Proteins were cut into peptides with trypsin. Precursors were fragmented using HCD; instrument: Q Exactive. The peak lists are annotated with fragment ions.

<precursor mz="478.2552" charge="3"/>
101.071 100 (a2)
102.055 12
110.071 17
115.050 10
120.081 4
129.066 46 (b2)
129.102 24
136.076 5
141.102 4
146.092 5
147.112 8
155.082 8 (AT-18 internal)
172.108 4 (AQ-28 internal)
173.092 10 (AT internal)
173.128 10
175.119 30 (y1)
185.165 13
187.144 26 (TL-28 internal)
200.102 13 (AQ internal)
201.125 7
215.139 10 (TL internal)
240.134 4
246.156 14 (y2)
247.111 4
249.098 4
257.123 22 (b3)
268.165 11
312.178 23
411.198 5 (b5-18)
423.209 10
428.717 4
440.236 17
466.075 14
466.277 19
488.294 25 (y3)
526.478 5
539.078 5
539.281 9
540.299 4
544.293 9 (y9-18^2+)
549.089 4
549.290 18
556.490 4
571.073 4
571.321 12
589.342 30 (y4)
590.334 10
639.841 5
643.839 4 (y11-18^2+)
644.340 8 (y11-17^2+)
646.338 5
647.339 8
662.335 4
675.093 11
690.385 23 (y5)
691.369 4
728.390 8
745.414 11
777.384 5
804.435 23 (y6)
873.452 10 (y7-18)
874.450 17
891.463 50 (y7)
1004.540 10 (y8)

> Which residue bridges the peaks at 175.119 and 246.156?
Gap of 71.037 observed, consistent with residue mass 71.037 for alanine (A).

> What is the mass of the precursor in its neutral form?
The m/z less the proton mass (1.00728), all multiplied by 3, is 1431.744 Da.

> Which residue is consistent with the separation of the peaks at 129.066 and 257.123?
Difference 128.057, in line with glutamine (Q) (residue mass 128.059).

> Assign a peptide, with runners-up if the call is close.
GAQATLSNTTK[GG]AR [almost certain]

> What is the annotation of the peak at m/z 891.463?
The peak at m/z 891.463 is assigned to y7, which represents the last 7 residues (SNTTKAR), charge 1+.

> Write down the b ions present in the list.
b2 and b3.